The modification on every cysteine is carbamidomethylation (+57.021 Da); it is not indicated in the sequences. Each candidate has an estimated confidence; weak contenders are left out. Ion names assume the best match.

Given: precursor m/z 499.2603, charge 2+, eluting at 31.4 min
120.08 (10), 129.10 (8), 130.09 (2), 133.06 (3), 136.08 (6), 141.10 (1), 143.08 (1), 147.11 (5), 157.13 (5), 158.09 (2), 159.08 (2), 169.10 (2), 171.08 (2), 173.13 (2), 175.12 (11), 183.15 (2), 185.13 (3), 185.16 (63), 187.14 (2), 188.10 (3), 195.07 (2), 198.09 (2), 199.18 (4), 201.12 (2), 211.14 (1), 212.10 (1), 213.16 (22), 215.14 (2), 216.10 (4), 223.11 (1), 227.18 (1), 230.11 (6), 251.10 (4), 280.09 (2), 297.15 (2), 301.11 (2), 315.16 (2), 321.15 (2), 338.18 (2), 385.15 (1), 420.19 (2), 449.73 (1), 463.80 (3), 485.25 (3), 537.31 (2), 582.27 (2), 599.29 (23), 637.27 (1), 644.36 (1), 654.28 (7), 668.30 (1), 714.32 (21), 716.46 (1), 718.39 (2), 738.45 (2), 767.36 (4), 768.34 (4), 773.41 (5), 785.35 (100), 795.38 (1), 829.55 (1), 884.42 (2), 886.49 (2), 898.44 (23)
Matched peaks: 175.12 y1 | 338.18 y2 | 485.25 y3 | 599.29 y4 | 714.32 y5 | 785.35 y6 | 898.44 y7 | 449.73 y7++ | 213.16 b2 | 158.09 y1-NH3 | 321.15 y2-NH3 | 582.27 y4-NH3 | 185.16 a2 | 157.13 internal-LA-CO | 185.13 internal-LA | 301.11 internal-ADN | 120.08 Imm-F | 136.08 Imm-Y
Best hit: VLADNFYR
Match confidence: high
Mods: none | Formula: C46H68N12O13 | Monoisotopic mass: 996.5029 Da | Precursor error: +3.2 ppm | Explained intensity: 72% | Protein: INTegrator complex Subunit homolog (ints-8, H2KML7) | Position in protein: 105-112 | Taxon: Caenorhabditis elegans | Order not fixed by the main ion series: none

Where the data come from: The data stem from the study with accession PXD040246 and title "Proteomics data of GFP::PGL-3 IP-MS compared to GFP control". The sample was obtained from Caenorhabditis elegans. Sample conditions: material: embryos; treatment: heat stress (26 °C); extract: GFP-Trap immunoprecipitation. Enzyme used for proteolysis: trypsin. Mass spectrometer Orbitrap Exploris 480, fragmentation HCD.